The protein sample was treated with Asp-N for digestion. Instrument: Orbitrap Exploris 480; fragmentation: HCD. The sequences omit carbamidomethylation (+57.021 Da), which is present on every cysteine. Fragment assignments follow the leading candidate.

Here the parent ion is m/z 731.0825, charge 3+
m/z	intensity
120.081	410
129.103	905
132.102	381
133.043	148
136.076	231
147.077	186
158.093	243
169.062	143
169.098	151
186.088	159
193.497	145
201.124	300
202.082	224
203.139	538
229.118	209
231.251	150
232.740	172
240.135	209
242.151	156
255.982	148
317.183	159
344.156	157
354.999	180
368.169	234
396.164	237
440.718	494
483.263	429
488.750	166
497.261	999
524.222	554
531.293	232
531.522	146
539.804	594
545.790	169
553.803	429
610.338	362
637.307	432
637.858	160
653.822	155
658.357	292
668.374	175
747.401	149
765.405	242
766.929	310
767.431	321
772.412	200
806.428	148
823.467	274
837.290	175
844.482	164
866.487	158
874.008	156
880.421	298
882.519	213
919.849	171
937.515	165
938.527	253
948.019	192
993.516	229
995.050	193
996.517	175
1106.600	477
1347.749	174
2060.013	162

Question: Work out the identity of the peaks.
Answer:
- 132.102: y1 +L
- 203.139: y2 +A
- 317.183: y3 +N
- 844.482: y8
- 202.082: b2 +SN
- 396.164: b4 +GH
- 524.222: b5 +Q
- 637.307: b6 +L
- 765.405: b7 +K
- 880.421: b8 +D
- 440.718: b8++
- 993.516: b9 +L
- 497.261: b9++
- 1106.600: b10 +I
- 553.803: b10++
- 610.338: b11++ +L
- 1347.749: b12 +Q
- 766.929: b14++ +KG
- 823.467: b15++ +I
- 874.008: b16++ +T
- 995.050: b18++ +QN
- 747.401: b7-H2O
- 488.750: b9-NH3++
- 368.169: a4
- 158.093: NA-CO internal
- 186.088: NA internal
- 201.124: DL-CO internal
- 229.118: DL internal
- 242.151: QL internal
- 344.156: TQN internal
- 767.431: b14++ M+1

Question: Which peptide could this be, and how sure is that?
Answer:
  SNGHQLKDLILQKGITQNAL (confidence 0.90)

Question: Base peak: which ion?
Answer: m/z 497.261 is identified as b9++, representing the first 9 residues (SNGHQLKDL), charge 2+.